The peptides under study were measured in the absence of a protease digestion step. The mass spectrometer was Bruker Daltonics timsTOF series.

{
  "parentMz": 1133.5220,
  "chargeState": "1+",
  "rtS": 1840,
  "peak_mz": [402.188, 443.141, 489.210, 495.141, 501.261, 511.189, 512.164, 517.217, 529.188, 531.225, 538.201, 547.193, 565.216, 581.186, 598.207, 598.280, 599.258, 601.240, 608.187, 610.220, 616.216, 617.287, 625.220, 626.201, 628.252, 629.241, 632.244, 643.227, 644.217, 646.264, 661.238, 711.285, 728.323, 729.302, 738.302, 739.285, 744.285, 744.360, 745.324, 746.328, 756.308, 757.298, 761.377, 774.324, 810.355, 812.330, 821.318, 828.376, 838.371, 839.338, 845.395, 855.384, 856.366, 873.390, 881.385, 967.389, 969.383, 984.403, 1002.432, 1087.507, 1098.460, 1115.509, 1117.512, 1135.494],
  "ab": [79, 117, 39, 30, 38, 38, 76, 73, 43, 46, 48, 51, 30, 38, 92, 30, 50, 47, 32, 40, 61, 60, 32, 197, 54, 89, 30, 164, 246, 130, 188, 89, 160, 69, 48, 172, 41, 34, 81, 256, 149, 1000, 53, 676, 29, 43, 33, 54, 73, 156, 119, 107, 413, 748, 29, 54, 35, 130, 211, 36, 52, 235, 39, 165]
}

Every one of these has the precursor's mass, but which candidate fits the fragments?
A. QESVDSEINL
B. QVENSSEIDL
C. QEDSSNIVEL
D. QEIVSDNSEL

Choice C (QEDSSNIVEL). The b and y ion matches total 2 for A, 2 for B, 5 for C and 2 for D.

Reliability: high
Assignments: 529.188 b5-H2O, 547.193 b5, 643.227 b6-H2O, 644.217 b6-NH3, 661.238 b6, 746.328 a7, 756.308 b7-H2O, 757.298 b7-NH3, 774.324 b7, 845.395 a8, 855.384 b8-H2O, 856.366 b8-NH3, 873.390 b8, 1002.432 b9, 1115.509 precursor-H2O